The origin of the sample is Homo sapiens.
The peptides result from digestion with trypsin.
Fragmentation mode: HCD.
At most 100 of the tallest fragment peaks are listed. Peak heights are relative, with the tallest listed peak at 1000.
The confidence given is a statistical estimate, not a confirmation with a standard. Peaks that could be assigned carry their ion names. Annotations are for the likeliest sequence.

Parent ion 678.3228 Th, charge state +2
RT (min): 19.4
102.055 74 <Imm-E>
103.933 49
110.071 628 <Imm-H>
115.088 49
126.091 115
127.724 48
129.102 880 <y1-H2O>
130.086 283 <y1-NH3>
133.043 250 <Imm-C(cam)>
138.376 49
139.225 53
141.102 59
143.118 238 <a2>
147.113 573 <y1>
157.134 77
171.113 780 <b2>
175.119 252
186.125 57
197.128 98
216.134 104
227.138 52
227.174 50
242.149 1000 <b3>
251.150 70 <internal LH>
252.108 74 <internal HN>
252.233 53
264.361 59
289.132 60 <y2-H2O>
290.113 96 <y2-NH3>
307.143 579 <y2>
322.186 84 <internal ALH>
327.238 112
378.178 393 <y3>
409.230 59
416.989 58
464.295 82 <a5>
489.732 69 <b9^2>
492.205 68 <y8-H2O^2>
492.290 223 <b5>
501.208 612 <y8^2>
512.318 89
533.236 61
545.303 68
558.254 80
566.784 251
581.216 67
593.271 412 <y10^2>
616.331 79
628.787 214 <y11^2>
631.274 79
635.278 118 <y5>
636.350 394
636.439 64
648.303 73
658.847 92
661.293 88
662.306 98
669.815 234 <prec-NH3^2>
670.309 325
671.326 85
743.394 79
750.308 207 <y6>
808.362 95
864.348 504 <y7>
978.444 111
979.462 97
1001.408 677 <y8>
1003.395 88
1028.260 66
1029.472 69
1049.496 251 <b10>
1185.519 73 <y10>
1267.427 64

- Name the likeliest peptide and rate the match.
  VAALHNDQEAC[Carbamidomethyl]K
Match confidence: very high, 99%

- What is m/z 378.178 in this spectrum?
  The peak at m/z 378.178 belongs to y3, i.e. the last 3 residues (ACK), charge 1+.

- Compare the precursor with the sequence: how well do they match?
  The calculated value is m/z 678.3223, and the resulting error is +0.8 ppm.

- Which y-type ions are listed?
  y1, y2, y3, y5, y6, y7, y8, y10 and y11.